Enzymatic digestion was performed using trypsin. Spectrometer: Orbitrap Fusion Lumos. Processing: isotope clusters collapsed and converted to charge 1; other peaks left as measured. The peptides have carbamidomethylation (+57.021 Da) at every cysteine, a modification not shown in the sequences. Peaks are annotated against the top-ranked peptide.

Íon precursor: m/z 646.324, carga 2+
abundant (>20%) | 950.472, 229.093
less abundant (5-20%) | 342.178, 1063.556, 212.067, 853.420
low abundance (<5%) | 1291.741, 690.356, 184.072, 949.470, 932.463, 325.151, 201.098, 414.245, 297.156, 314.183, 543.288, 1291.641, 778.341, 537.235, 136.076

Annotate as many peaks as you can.
| m/z | ion |
|---|---|
| 414.245 | y4 |
| 543.288 | y5 |
| 690.356 | y6 |
| 853.420 | y7 |
| 950.472 | y8 |
| 1063.556 | y9 |
| 229.093 | b2 |
| 342.178 | b3 |
| 932.463 | y8-H2O |
| 212.067 | b2-NH3 |
| 325.151 | b3-NH3 |
| 201.098 | a2 |
| 314.183 | a3 |
| 1291.641 | precursor |
| 537.235 | internal PYFE |
| 136.076 | immonium Y |

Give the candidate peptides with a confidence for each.
NNIPYFETSAK[Label:13C(6)15N(2)]
Probability: 0.99
Alternatives: -

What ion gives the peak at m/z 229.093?
Peak at m/z 229.093, assigned b2: the first 2 residues (NN), charge 1+.